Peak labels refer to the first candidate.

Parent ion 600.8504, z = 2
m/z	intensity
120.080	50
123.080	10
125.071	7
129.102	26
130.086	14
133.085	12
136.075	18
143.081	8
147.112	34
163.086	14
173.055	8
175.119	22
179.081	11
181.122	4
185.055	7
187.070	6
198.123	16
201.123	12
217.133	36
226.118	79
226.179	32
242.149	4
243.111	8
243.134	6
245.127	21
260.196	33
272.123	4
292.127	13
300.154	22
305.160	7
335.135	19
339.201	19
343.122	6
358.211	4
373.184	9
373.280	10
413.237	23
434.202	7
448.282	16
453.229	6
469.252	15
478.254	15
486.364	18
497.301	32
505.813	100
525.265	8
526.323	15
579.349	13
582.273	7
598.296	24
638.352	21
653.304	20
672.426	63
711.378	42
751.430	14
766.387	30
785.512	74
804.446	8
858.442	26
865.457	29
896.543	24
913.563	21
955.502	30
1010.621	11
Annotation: 147.112 y1 +K, 260.196 y2 +L, 373.280 y3 +I, 486.364 y4 +L, 672.426 y6 +GE, 785.512 y7 +I, 913.563 y8 +Q, 1010.621 y9 +P, 505.813 y9^2, 129.102 y1-H2O, 130.086 y1-NH3, 896.543 y8-NH3, 448.282 y8-H2O^2, 497.301 y9-NH3^2, 163.086 a1, 300.154 int. IGE, 339.201 int. PQI, 413.237 int. IGEL, 525.265 int. PQIGE, 638.352 int. PQIGEL, 120.080 imm. F
Top candidate: (carb)-FPQIGELILK
Confidence in the match: 99%
PTMs: carbamylation on the N-terminus
Formula: C57H93N13O15
Precursor mass error: -4.3 ppm
Share of listed intensity explained: 48%
Cleavages seen: 8 of 9
Residues whose order the peaks leave open: G5-E6

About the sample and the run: Sample origin: Homo sapiens. The sample: run type: fraction series; strain: HEK293; material: cells; dose: 1 mg peptide; fraction: 01. Cleaved with trypsin. The fragments were produced by HCD.